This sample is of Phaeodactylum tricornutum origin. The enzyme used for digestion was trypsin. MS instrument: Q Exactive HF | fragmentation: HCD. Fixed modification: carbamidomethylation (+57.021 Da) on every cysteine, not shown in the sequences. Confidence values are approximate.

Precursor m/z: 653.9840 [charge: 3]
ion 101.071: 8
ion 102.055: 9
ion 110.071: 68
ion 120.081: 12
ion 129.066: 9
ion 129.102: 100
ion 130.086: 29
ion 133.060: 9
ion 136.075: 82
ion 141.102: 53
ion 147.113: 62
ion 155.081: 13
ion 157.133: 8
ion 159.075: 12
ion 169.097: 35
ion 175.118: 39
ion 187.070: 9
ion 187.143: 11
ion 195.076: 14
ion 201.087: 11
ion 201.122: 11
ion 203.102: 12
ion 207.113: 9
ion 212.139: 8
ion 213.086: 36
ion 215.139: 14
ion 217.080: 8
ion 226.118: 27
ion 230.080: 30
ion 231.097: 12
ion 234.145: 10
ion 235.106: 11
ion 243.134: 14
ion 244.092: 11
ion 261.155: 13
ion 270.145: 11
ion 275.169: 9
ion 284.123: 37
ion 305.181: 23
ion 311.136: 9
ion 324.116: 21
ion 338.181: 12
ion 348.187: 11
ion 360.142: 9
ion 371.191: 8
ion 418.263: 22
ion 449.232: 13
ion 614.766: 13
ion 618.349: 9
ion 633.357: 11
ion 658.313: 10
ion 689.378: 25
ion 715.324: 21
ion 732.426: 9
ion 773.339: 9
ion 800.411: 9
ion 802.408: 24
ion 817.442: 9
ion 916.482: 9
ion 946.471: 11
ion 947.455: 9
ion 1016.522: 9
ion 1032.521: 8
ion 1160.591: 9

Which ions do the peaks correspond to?
imm(E) = 102.055, imm(H) = 110.071, y_1-H2O = 129.102, y_1-NH3 = 130.086, imm(Y) = 136.075, a_2 = 141.102, y_1 = 147.113, b_2 = 169.097, y_2 = 261.155, b_3 = 284.123, y_3 = 348.187, y_4 = 449.232, b_12^2 = 614.766, y_6 = 633.357, y_7 = 732.426, y_11 = 1160.591

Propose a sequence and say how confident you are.
PADTNETAGAYHVALTSNK
Match probability: 99%

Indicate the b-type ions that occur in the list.
b2, b3 and b12.

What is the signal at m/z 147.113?
m/z 147.113 corresponds to y_1, i.e. the last residue (K), charge 1+.

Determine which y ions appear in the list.
y1, y2, y3, y4, y6, y7 and y11.